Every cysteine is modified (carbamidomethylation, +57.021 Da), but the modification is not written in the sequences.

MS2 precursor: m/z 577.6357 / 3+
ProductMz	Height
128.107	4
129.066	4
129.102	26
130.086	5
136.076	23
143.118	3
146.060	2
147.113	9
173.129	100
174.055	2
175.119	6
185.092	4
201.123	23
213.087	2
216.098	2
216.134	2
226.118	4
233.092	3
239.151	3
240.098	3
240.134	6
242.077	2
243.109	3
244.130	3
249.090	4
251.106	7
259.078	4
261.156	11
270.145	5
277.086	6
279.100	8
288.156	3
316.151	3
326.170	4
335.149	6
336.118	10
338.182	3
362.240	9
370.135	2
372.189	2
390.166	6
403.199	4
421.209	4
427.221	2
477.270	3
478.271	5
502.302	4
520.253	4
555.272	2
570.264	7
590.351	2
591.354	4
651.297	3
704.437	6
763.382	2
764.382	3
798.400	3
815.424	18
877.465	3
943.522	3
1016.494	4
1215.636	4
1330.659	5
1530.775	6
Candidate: SLSLDGSQKPTDLQNK [0.99]
Molecular formula: C72H123N21O28
Theoretical neutral mass: 1729.8846 Da
Intensity explained: 55%
Cleavages seen: 9 of 15
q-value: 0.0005
Residues the ladder does not order: S1-L2, G6-Q8, P10-D12, L13-Q14
Fragment annotation: y1 at 147.113, y2 at 261.156, y4 at 502.302, y7 at 815.424, y8 at 943.522, y11 at 1215.636, y12 at 1330.659, y14 at 1530.775, b2 at 201.123, b3 at 288.156, y1-H2O at 129.102, y1-NH3 at 130.086, y2-NH3 at 244.130, y3-NH3 at 372.189, y7-NH3 at 798.400, b3-H2O at 270.145, b6-H2O at 555.272, a2 at 173.129, int(SQ) at 216.098, int(QN) at 243.109, int(SLD) at 316.151, int(PTDL) at 427.221

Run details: Species in the dataset: Spodoptera frugiperda and Trichoplusia ni. Conditions of this sample: strain: Sf21; material: cells; extract: tryptic peptides, high pH reversed-phase prefractionated; method: MaxQuant Andromeda peak list, HCD FTMS. The sample was digested using trypsin. Charge deconvolution was applied to those fragments whose charge was readable.